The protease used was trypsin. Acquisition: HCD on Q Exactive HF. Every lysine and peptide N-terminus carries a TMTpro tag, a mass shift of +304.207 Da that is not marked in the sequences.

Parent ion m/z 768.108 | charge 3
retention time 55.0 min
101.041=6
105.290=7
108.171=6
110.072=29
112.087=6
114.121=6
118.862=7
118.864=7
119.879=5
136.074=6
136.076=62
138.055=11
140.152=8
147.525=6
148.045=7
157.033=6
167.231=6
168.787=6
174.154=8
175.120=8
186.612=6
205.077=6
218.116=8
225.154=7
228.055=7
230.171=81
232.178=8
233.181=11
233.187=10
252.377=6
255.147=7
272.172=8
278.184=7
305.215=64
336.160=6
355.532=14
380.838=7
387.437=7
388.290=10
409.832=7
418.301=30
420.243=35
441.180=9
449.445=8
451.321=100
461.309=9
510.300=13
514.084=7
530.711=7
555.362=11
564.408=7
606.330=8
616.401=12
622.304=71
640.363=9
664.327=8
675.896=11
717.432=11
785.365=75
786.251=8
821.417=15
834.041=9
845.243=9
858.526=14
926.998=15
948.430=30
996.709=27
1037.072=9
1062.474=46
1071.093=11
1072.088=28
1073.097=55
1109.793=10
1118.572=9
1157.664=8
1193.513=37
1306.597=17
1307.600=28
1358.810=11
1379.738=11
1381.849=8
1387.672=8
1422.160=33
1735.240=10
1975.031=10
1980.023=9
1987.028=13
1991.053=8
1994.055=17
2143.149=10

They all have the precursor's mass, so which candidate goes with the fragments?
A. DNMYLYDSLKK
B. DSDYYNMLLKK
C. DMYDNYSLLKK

The answer is B. Series b and y, matched ions: 4 for A, 10 for B and 6 for C.

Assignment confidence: 0.99
Identified fragments: 136.076 (Imm-Y), 305.215 (cleaved tag), 420.243 (b1), 441.180 (internal-YYN), 451.321 (y1), 622.304 (b3), 785.365 (b4), 948.430 (b5), 996.709 (y3), 1062.474 (b6), 1109.793 (y4), 1193.513 (b7), 1306.597 (b8)